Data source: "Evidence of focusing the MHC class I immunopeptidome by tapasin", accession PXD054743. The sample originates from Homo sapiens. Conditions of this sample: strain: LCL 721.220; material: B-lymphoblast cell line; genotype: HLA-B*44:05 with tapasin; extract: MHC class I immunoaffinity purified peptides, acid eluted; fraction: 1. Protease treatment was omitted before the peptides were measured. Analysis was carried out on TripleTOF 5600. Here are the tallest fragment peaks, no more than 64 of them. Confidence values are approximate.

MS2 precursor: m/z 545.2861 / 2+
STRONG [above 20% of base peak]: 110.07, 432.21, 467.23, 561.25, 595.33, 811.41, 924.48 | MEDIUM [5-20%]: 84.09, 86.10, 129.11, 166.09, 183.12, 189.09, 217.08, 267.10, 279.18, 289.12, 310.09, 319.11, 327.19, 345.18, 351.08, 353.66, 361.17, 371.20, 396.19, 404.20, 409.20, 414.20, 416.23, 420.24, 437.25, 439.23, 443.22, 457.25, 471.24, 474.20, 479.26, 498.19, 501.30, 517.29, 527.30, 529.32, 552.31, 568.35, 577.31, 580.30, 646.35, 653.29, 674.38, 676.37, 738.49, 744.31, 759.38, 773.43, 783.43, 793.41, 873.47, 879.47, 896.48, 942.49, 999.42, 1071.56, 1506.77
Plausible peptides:
1. SEKSEIHLF (confidence 98%)
Formula: C49H76N12O16 | Error: +6.8 ppm | Share of listed intensity explained: 23% | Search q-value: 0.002 | Source protein: Superkiller complex protein 2 (SKIC2, Q15477) | Organism: Homo sapiens
Peak annotations: 189.09: a2 | 217.08: b2 | 414.20: b4-H2O | 416.23: y3 | 432.21: b4 | 437.25: y7 2+ | 467.23: internal SEIH | 529.32: y4 | 561.25: b5 | 873.47: y7 | 924.48: b8